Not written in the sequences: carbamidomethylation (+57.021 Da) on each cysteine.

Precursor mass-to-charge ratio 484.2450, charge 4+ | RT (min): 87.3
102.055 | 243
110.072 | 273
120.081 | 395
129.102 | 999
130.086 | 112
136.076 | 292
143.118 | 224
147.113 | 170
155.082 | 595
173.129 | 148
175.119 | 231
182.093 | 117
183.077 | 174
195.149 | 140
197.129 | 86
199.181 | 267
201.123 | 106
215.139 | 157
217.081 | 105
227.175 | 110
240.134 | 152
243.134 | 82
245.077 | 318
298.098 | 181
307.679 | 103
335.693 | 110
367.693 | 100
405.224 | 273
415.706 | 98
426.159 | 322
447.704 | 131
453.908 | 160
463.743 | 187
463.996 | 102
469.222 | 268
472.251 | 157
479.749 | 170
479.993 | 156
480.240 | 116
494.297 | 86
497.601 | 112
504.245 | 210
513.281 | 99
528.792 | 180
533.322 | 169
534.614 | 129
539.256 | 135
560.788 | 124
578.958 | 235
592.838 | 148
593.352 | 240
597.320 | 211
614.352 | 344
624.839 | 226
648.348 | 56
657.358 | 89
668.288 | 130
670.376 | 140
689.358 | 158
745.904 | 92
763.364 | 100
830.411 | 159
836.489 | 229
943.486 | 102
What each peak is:
175.12 y1 +R
469.22 y3 +FM(ox)
597.32 y4 +K
367.69 y5(2+) +H
447.70 y6(2+) +C
504.25 y7(2+) +L
560.79 y8(2+) +I
624.84 y9(2+) +K
689.36 y10(2+) +E
745.90 y11(2+) +I
497.60 y11(3+)
578.96 y13(3+) +DE
405.22 y3-64
533.32 y4-64
670.38 y5-64
335.69 y5-64(2+)
830.41 y6-64
415.71 y6-64(2+)
943.49 y7-64
472.25 y7-64(2+)
528.79 y8-64(2+)
592.84 y9-64(2+)
657.36 y10-64(2+)
182.09 b2-18
183.08 b2-17
298.10 b3-17
426.16 b4-18
539.26 b5-18
668.29 b6-18
479.75 prec-18(4+)
479.99 prec-17(4+)
102.06 Imm-E
110.07 Imm-H
120.08 Imm-F
480.24 prec-17(4+)+i
Matches:
1. QADEIEKILCHKFM(ox)R (confidence 0.99)
Theoretical neutral mass: 1932.9550 Da | Precursor error: -2.1 ppm | Cleavages seen: 11 of 14 | Protein match: Actin-related protein 2/3 complex subunit 4 (ARPC4, P59998) | Organism: Homo sapiens | Precursor neutral mass: 1932.951 Da | Order not fixed by the main ion series: Q1-A2, D3-E4, F13-M14

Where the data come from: Sample organism: Homo sapiens. The sample: material: peripheral blood mononuclear cells; treatment: inflammatory stimulation plus dexamethasone; extract: nuclear proteins; method: Q Exactive LC-MS/MS. The protease used was trypsin. Note that fragmentation was by HCD.